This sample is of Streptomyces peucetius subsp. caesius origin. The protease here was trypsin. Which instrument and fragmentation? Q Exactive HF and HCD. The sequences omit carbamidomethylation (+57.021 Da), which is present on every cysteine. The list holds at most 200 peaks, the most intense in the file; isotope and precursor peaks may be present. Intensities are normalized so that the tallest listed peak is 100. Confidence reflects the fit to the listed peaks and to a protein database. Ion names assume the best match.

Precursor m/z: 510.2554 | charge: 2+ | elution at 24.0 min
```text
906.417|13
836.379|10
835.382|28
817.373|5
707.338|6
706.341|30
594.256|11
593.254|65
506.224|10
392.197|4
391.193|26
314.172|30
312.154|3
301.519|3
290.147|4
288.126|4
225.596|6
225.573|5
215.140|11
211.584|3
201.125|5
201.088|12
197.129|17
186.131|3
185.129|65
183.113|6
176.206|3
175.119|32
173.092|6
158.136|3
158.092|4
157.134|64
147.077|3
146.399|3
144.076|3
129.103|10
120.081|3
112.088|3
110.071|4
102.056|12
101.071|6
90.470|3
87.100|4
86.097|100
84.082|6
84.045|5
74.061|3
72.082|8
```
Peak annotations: y1+ = 175.12; y2+ = 290.15; y3+ = 391.19; y4+ = 506.22; y5+ = 593.25; y6+ = 706.34; y7+ = 835.38; y8+ = 906.42; b2+ = 185.13; b3+ = 314.17; y1-NH3+ = 158.09; y5-H2O++ = 288.13; y7-H2O+ = 817.37; a2+ = 157.13; int. AE-CO = 173.09; int. IS-H2O = 183.11; int. AE = 201.09; int. IS = 201.13; imm(T) = 74.06; imm(E-H2O) = 84.05; imm(L/I) = 86.10; imm(E) = 102.06; imm(R-NH3) = 112.09; imm(L/I) 13C = 87.10; a2+ 13C = 158.14; b2+ 13C = 186.13; y3+ 13C = 392.20; y5+ 13C = 594.26; y6+ 13C = 707.34; y7+ 13C = 836.38
Hits:
* LAEISDTDR (99%)
Modified residues: none | Calculated monoisotopic mass: 1018.4931 Da | Share of listed intensity explained: 85% | Cleavages seen: 8 of 8 | Precursor neutral mass: 1018.496 Da